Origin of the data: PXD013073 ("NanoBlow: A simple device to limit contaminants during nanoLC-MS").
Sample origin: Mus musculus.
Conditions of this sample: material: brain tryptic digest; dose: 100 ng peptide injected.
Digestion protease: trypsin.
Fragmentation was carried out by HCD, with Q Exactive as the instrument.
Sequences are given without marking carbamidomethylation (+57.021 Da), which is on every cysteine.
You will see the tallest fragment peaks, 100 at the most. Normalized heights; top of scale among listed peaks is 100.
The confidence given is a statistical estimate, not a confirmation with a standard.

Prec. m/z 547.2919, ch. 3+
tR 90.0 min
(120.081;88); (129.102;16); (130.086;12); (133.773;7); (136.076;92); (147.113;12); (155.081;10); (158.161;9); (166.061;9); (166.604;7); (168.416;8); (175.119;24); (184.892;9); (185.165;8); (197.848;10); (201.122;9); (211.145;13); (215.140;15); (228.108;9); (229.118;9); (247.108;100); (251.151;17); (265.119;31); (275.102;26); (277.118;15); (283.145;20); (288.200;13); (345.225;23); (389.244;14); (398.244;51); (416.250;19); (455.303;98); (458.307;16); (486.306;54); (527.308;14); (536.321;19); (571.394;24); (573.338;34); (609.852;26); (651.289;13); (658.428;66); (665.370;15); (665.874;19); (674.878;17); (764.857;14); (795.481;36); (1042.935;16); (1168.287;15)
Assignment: EYEFYLHSLLGLR (0.99)
Modified residues: none
Chemical formula: C78H114N18O21
Error: +8.1 ppm
Bond coverage: 9 of 12
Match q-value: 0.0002
From protein: Zinc transporter ZIP12 (Slc39a12, Q5FWH7)
Taxon: Mus musculus
Ions assigned: 120.081 [imm F]; 136.076 [imm Y]; 175.119 [y1]; 201.122 [int SL]; 251.151 [int LH]; 265.119 [a2]; 275.102 [b2-H2O]; 277.118 [int EF]; 288.200 [y2]; 345.225 [y3]; 389.244 [y7-H2O 2+]; 398.244 [y7 2+]; 458.307 [y4]; 527.308 [y9-H2O 2+]; 536.321 [y9 2+]; 571.394 [y5]; 609.852 [y10 2+]; 658.428 [y6]; 665.370 [y11-H2O 2+]; 665.874 [y11-NH3 2+]; 795.481 [y7]